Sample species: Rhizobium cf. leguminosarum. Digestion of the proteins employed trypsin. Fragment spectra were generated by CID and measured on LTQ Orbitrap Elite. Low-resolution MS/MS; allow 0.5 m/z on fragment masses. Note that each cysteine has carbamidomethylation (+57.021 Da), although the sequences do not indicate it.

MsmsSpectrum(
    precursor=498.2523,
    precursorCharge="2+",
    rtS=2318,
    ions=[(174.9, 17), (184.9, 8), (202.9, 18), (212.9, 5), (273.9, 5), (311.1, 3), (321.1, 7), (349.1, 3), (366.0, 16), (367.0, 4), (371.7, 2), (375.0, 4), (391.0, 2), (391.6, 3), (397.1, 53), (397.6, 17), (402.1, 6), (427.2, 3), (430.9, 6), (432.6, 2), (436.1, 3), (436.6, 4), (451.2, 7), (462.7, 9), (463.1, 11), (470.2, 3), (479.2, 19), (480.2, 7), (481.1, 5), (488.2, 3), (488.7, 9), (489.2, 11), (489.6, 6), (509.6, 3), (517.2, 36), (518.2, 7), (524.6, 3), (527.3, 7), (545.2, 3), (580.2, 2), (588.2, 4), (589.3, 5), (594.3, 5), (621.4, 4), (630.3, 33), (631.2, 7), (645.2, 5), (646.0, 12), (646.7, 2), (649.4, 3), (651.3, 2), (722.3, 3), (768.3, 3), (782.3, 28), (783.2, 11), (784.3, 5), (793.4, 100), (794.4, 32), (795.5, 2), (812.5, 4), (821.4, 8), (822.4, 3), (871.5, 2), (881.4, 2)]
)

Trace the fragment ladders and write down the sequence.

A precursor at m/z 498.2523 with charge 2+ means a neutral mass of 994.490 Da.

y series (read from the C-terminus; start 19.018, water plus a proton):
y? 402.1: +383.1 = an open gap
y? 517.2: +115.1 = D
y? 630.3: +113.1 = L/I
y? 793.4: +163.1 = Y
Step from the final y ion to the whole peptide (MH+): 202.1 = a gap consistent with A + M, or D + S, or T + T

With a proton (1.007) as the starting point, the b ladder from the N-terminus reads:
b2 202.9: +201.9 = a gap consistent with A + M, or D + S, or T + T
b3 366.0: +163.1 = Y
b4 479.2: +113.2 = L/I
b5 594.3: +115.1 = D
b6 722.3: +128.0 = K/Q
b7 821.4: +99.1 = V
What remains between the final b ion and the whole peptide (MH+, less water)? 156.1 = R

Together the steps give <gap 201.9>YLD(K/Q)VR, with each open stretch written as its mass. Read L as L or I.

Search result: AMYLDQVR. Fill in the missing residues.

Gap 201.9 -> AM (202.078)
The peptide's calculated mass is 994.491 Da.

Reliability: firm
Assigned peaks: 793.4 [y6] | 397.1 [y6++] | 517.2 [y4] | 630.3 [y5] | 794.4 [y6 M+1] | 479.2 [b4] | 202.9 [b2] | 174.9 [y1 or a2] | 366.0 [b3] | 463.1 [y7++] | 489.2 [parent-H2O++] | 821.4 [b7] | 184.9 [b2-H2O] | 518.2 [y4 M+1] | 480.2 [b4 M+1] | 631.2 [y5 M+1] | 451.2 [a4] | 402.1 [y3] | 594.3 [b5] | 367.0 [b3 M+1] | 822.4 [b7 M+1] | 722.3 [b6]